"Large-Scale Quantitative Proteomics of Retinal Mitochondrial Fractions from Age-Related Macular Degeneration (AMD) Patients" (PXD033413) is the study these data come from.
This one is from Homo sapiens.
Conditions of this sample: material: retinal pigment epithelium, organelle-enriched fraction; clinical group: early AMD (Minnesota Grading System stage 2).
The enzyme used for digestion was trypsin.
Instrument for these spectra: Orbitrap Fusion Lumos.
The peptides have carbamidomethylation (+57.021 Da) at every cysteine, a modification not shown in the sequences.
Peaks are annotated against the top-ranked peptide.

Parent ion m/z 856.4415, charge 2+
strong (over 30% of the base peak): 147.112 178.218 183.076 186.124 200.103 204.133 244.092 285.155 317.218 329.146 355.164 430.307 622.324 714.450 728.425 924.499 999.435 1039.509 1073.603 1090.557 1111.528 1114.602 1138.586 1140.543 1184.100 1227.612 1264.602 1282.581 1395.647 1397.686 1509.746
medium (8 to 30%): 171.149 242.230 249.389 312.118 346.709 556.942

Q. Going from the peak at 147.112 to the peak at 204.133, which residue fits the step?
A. The observed gap, 57.021, agrees with the residue mass of glycine (G), 57.021.

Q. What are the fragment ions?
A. y1 147.112 | y2 204.133 | y3 317.218 | y4 430.307 | y7 714.450 | y10 1090.557 | y11 1227.612 | b6 622.324 | b10 1111.528 | b12 1282.581 | b13 1395.647 | y2-18 186.124 | internal-LGN 285.155

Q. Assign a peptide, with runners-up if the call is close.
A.
#1 AAITQHCTDLGNLLGK (99%)

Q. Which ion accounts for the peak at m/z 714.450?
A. The peak at m/z 714.450 belongs to y7, i.e. the last 7 residues (LGNLLGK), charge 1+.

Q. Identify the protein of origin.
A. Phospholipid-transporting ATPase IB (ATP8A2, Q9NTI2), residues 741 to 756.